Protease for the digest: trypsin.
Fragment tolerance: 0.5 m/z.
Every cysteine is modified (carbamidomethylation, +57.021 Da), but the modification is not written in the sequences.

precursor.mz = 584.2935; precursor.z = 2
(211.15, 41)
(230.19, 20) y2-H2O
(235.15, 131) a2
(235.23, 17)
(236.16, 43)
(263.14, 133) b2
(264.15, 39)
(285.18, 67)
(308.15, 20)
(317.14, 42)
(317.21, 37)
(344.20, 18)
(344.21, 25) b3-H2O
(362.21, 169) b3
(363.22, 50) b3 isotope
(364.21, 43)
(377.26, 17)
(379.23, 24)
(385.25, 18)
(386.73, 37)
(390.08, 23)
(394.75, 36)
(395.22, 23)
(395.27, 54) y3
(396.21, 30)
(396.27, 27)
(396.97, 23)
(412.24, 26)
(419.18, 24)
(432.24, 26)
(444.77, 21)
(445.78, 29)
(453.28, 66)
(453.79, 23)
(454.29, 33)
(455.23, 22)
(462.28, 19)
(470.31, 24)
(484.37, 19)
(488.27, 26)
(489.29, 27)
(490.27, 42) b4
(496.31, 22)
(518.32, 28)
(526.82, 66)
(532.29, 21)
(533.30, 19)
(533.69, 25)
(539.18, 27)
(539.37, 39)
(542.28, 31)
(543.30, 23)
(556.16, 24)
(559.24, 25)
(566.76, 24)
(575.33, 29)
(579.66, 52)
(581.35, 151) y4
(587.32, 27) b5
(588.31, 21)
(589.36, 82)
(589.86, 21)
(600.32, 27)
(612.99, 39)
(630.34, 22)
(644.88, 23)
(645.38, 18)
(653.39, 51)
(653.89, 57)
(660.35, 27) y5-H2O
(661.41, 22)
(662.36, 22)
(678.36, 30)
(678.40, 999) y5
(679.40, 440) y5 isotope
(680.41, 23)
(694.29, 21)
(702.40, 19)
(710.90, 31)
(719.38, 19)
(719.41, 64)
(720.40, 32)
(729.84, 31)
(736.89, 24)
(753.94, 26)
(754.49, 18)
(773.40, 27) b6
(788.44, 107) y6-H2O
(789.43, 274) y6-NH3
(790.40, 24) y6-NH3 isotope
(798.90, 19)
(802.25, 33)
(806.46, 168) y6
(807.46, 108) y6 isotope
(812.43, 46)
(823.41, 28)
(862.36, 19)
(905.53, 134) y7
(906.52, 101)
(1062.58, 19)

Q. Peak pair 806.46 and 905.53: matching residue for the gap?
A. The gap equals 99.07 and corresponds to valine (V), which has a residue mass of 99.07.

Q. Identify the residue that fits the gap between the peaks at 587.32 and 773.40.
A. Subtraction gives 186.08, which matches the residue mass of tryptophan (W) (186.08).

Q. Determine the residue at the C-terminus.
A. K = lysine.

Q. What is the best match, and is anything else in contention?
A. DFVQPWFTK
Certainty: almost certain, 99%
Could also be: none in contention

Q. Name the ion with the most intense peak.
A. What appears at m/z 678.40 is y5, namely the last 5 residues (PWFTK), charge 1+.

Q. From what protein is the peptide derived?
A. Structural protein MDM1 (MDM1, Q01846), residues 102 to 110.

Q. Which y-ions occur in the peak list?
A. y3, y4, y5, y6 and y7.